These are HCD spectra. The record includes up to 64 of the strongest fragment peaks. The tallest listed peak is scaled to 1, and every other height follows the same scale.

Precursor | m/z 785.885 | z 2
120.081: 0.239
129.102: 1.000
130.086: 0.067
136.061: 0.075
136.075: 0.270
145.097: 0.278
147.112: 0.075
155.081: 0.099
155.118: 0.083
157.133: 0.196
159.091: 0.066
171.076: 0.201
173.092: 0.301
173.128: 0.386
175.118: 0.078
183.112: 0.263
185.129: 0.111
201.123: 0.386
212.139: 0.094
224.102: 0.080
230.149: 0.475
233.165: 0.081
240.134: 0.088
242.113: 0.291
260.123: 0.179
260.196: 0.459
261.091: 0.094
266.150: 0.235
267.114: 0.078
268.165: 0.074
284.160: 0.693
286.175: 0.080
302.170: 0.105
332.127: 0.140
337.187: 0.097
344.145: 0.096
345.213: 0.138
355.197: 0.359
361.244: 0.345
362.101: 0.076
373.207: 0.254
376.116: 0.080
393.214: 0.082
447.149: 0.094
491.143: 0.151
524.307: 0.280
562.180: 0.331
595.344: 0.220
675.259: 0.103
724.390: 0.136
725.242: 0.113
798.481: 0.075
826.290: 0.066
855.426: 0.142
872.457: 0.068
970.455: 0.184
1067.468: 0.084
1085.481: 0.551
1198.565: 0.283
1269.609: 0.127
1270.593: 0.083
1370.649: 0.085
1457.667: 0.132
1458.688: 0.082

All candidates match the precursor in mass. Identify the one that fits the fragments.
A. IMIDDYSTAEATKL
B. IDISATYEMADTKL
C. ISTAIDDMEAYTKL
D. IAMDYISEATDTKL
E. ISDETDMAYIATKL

ISTAIDDMEAYTKL, option C.

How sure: 99%
Marked peaks:
- immonium Y, 136.08
- internal TA-CO, 145.10
- internal TA-H2O, 155.08
- internal AI-CO, 157.13
- internal TA, 173.09
- a2, 173.13
- b2-H2O, 183.11
- internal AI, 185.13
- b2, 201.12
- internal TK-H2O, 212.14
- internal TK, 230.15
- internal STA-H2O, 242.11
- internal STA, 260.12
- y2, 260.20
- internal ME, 261.09
- internal TAI-H2O, 268.17
- b3-H2O, 284.16
- internal TAI, 286.18
- b3, 302.17
- internal MEA, 332.13
- internal IDD, 344.15
- a4, 345.21
- b4-H2O, 355.20
- y3, 361.24
- internal DDM, 362.10
- b4, 373.21
- internal DME, 376.12
- internal YTK, 393.21
- internal DDME, 491.14
- y4, 524.31
- y5, 595.34
- y6, 724.39
- y7, 855.43
- y8, 970.46
- y9-H2O, 1067.47
- y9, 1085.48
- y10, 1198.57
- y11, 1269.61
- y12, 1370.65